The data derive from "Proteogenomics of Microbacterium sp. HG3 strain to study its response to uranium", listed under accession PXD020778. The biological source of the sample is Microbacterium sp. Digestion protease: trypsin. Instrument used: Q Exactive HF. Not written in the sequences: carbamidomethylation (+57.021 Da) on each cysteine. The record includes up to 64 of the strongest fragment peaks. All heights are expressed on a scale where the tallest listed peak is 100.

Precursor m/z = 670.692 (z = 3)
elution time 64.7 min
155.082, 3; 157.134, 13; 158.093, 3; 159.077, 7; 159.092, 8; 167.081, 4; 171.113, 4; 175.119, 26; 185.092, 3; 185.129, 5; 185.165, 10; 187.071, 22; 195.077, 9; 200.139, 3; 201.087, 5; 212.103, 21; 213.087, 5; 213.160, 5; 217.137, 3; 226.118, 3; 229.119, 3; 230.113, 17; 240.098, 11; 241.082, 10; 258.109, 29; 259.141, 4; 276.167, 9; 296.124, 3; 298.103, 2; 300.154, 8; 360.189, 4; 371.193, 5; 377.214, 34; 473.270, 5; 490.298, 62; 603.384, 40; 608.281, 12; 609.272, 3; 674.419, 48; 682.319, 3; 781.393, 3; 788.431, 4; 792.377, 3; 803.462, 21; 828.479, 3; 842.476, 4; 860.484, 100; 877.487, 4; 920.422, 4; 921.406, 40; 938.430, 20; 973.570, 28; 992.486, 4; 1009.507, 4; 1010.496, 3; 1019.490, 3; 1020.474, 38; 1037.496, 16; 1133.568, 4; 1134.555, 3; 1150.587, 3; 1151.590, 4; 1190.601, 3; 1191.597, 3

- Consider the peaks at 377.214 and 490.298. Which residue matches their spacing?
  Measured gap 113.084 versus residue mass 113.084: a match to leucine or isoleucine (L/I).

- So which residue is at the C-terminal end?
  R (arginine).

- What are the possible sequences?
  QEGGPRPSEVLGEAILTTR, 0.99

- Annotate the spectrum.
  155.082 internal-GP | 157.134 internal-AI-CO | 158.093 y1-NH3 | 159.077 internal-EG-CO | 167.081 internal-PS-H2O | 171.113 internal-LG | 175.119 y1 | 185.092 internal-PS | 185.129 internal-AI | 185.165 internal-VL-CO | 187.071 internal-EG | 201.087 internal-EA | 212.103 internal-GGP | 213.160 internal-VL | 229.119 internal-EV | 230.113 a2 | 240.098 b2-H2O | 241.082 b2-NH3 | 258.109 b2 | 259.141 y2-NH3 | 276.167 y2 | 298.103 b3-NH3 | 300.154 internal-LGE | 360.189 y3-NH3 | 371.193 internal-LGEA | 377.214 y3 | 473.270 y4-NH3 | 490.298 y4 | 603.384 y5 | 608.281 b6-NH3 | 674.419 y6 | 803.462 y7 | 842.476 y8-H2O | 860.484 y8 | 920.422 b9-H2O | 921.406 b9-NH3 | 938.430 b9 | 973.570 y9 | 1009.507 a10 | 1019.490 b10-H2O | 1020.474 b10-NH3 | 1037.496 b10 | 1133.568 b11-NH3 | 1150.587 b11 | 1151.590 b11 isotope

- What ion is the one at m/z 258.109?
  The ion b2 gives the peak at m/z 258.109; it corresponds to the first 2 residues (QE), charge 1+.

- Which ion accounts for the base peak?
  The signal at m/z 860.484 corresponds to y8, namely the last 8 residues (GEAILTTR), charge 1+.

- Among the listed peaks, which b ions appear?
  b2, b9, b10 and b11.